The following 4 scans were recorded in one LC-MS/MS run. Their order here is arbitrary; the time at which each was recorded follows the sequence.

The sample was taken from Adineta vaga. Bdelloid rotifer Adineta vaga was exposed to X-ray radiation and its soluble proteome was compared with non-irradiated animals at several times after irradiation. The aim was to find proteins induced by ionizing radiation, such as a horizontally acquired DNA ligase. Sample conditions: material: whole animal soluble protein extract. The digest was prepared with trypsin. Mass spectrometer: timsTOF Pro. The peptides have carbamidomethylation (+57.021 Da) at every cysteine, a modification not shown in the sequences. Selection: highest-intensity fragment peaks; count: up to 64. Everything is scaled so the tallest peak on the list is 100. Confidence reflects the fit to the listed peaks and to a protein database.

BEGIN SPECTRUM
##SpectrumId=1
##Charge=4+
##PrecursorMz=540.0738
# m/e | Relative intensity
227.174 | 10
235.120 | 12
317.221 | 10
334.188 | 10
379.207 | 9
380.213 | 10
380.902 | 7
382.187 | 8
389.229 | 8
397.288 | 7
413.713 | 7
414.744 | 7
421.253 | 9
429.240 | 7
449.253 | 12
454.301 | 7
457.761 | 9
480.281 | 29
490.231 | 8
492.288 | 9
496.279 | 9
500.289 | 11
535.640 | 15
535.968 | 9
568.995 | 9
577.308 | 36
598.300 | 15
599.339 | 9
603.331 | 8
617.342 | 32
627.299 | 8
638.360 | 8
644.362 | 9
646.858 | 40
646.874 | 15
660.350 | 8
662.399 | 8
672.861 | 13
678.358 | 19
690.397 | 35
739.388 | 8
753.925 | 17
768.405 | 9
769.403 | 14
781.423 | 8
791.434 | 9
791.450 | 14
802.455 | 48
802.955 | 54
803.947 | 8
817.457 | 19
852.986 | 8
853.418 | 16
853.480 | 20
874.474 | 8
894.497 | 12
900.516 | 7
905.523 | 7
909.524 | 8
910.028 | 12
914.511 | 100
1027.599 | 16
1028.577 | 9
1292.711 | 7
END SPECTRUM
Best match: LIILTPTLHQLPSLHYGLK (confidence 0.99)
Marked peaks:
b2 227.174
y3 317.221
int(LHQ) 379.207
y8-NH3^2 449.253
y8^2 457.761
y4 480.281
y15^3 568.995
int(PTLHQ) 577.308
int(PSLHY) 598.300
y5 617.342
y11^2 646.858
b12-NH3^2 662.399
int(PTLHQL) 690.397
y13^2 753.925
y14^2 802.455
y14^2 iso1 802.955
y7 817.457
y15^2 852.986
y16-H2O^2 900.516
y16^2 909.524
y16^2 iso1 910.028
y8 914.511
y9 1027.599
y11 1292.711
Eluted at 74.0 min

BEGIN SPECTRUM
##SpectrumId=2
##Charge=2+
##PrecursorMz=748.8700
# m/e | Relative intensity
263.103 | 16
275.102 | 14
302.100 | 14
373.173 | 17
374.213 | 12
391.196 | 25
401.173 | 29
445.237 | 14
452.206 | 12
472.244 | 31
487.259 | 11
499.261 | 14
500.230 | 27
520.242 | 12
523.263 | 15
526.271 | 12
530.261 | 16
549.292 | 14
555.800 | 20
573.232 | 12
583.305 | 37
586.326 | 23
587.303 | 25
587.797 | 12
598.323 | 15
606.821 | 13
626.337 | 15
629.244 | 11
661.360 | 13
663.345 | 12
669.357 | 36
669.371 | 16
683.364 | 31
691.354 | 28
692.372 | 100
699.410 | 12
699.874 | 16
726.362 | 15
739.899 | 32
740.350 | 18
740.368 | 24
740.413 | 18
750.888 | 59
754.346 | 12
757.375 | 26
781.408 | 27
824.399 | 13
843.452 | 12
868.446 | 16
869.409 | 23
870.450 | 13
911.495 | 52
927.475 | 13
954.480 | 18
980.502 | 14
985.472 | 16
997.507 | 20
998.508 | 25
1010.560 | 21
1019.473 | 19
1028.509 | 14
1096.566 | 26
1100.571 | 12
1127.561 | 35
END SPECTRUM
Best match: N[Deamidated]GEVVKEFDFSPK (confidence 0.98)
Marked peaks:
b3 302.100
a4 373.173
b4 401.173
a5 472.244
y8^2 499.261
b5 500.230
int(KEFD) 520.242
y10^2 598.323
y12^2 691.354
precursor-NH3^2 740.350
y6 740.368
b7 757.375
y7 869.409
y8 997.507
y8 iso1 998.508
b9 1019.473
y9 1096.566
Eluted at 55.0 min

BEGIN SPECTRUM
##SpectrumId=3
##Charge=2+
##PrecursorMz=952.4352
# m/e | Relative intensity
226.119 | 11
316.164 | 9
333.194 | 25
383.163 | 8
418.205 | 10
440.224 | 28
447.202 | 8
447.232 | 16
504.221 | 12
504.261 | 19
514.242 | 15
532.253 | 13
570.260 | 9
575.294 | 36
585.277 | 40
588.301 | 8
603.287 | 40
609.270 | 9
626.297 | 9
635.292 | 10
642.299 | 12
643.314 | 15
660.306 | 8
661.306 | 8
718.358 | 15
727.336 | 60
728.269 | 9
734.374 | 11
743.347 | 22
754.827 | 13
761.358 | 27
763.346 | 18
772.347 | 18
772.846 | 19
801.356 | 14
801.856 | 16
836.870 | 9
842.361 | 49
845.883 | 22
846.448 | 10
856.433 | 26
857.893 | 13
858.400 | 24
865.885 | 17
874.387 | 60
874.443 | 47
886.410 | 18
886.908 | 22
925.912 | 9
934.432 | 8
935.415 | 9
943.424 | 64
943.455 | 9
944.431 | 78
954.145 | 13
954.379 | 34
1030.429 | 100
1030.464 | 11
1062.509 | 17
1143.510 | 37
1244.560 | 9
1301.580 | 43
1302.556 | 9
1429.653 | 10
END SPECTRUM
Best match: GVGFGGGAGTLGMDTGEHLGN (confidence 0.99)
Marked peaks:
b5 418.205
y4 440.224
a7 504.261
b7-H2O 514.242
b7 532.253
a8 575.294
b8-H2O 585.277
b8 603.287
y6-NH3 609.270
y6 626.297
b9-H2O 642.299
b9 660.306
y7 727.336
b10-H2O 743.347
b10 761.358
y17-H2O^2 763.346
y17^2 772.347
y17^2 iso1 772.846
b18^2 801.356
b18^2 iso1 801.856
y18-H2O^2 836.870
y8 842.361
y18^2 845.883
a11 846.448
b11-H2O 856.433
b19^2 857.893
b19^2 iso1 858.400
y19-NH3^2 865.885
y19^2 874.387
b11 874.443
b20^2 886.410
b20^2 iso1 886.908
precursor-H2O^2 943.424
y10 1030.429
b13 1062.509
y11 1143.510
y12 1244.560
y13 1301.580
y15 1429.653
Eluted at 60.3 min

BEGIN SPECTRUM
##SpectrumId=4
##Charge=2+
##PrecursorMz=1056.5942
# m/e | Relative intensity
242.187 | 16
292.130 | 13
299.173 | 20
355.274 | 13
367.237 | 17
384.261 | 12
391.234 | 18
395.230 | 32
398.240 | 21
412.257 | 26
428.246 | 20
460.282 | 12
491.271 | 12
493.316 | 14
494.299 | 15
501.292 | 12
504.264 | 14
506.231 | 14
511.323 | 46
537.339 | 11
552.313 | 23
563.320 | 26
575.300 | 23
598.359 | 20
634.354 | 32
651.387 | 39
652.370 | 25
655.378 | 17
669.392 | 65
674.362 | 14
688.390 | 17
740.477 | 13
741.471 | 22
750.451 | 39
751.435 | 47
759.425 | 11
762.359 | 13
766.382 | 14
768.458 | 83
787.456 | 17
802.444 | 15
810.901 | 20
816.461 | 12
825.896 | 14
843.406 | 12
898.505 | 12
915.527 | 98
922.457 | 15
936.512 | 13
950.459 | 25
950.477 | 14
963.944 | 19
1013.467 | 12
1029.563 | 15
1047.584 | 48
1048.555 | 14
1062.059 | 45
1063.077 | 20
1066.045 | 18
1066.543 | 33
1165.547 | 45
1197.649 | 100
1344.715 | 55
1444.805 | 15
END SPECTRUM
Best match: QIGLVSAVFPANQLVDEAIK (confidence 0.99)
Marked peaks:
y2-H2O 242.187
b3 299.173
a4 384.261
b4-NH3 395.230
b4 412.257
y4 460.282
b5-H2O 493.316
b5-NH3 494.299
b5 511.323
y5 575.300
b6 598.359
b7-H2O 651.387
b7-NH3 652.370
b7 669.392
y6 674.362
b8-H2O 750.451
b8-NH3 751.435
b8 768.458
y7 787.456
b9-NH3 898.505
b9 915.527
y9 1029.563
precursor-H2O^2 1047.584
b12 1197.649
y12 1344.715
Eluted at 90.0 min